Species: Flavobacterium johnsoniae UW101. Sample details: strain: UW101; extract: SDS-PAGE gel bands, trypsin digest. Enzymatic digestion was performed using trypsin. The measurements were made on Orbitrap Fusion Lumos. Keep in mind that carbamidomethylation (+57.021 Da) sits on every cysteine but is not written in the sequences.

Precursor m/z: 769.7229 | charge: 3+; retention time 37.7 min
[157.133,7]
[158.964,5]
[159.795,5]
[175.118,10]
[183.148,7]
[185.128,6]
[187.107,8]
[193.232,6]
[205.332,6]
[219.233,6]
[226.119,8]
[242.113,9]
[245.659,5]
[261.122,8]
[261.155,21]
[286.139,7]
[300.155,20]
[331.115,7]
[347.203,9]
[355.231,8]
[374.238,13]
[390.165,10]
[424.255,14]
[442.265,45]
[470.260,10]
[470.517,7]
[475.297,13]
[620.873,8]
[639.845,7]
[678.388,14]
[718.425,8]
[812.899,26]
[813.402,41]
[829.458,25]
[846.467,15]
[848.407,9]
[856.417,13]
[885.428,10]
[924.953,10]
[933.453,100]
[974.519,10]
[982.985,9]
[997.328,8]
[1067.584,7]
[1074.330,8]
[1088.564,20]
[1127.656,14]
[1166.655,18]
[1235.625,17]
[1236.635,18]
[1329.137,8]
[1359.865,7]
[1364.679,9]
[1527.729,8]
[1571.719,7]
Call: DVKVPGSPYEFNQELEKATR - 99%
PTMs: none; Formula: C102H159N27O34; Theoretical neutral mass: 2306.1543 Da; Matched intensity: 59%; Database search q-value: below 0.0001; Protein: succinate dehydrogenase (Fjoh_0676, A5FM52); Protein's organism: Flavobacterium johnsoniae; Stretches of unproven order: D1-K3, P5-G6, E14-E16, A18-T19
Peaks accounted for:
175.118: y1
347.203: y3
475.297: y4
846.467: y7
974.519: y8
1088.564: y9
1235.625: y10
1364.679: y11
1527.729: y12
812.899: y13^2+
856.417: y14^2+
933.453: y16^2+
982.985: y17^2+
442.265: b4
424.255: b4-H2O
261.155: b5-H2O^2+
187.107: a2
242.113: int. PGS
261.122: int. PY
390.165: int. PYE
813.402: y13^2+ isotope
1236.635: y10 isotope
Looks chimeric with: AIDLGLKPCVVINK, charge 2, m/z 770.45; its peaks: b2 185.128, b3 300.155, y3 374.238, b5 470.260, y7 829.458, b10 1067.584, y10 1127.656, b11 1166.655